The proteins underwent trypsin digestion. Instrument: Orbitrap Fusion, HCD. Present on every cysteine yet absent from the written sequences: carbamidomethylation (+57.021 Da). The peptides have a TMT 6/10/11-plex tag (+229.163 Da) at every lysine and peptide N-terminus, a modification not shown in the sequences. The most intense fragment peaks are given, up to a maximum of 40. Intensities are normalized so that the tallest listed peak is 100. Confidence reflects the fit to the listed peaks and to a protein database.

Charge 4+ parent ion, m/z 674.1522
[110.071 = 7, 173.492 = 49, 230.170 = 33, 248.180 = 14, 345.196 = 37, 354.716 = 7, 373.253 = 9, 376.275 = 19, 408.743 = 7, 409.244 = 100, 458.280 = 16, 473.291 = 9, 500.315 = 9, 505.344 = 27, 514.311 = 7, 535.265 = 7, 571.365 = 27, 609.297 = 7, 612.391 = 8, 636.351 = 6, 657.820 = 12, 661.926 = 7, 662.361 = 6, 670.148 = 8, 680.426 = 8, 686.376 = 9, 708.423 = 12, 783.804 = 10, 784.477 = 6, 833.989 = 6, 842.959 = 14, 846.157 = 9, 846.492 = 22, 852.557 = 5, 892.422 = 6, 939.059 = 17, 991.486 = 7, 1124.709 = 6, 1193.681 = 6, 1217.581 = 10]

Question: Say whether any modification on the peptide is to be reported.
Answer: Yes; deamidation on N1.

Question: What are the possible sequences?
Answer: N[+0.9840]KDPLNETVVDLYKK
Reliability: 0.99

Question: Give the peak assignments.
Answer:
whole tag: 230.170
b1+: 345.196
y1+: 376.275
b3++: 409.244
int KD: 473.291
y4++: 505.344
b5++: 514.311
y6++: 612.391
y7++: 661.926
b8++: 686.376
y14+++: 783.804
y10++: 833.989
b11++: 842.959
y12++: 939.059
y5+: 1124.709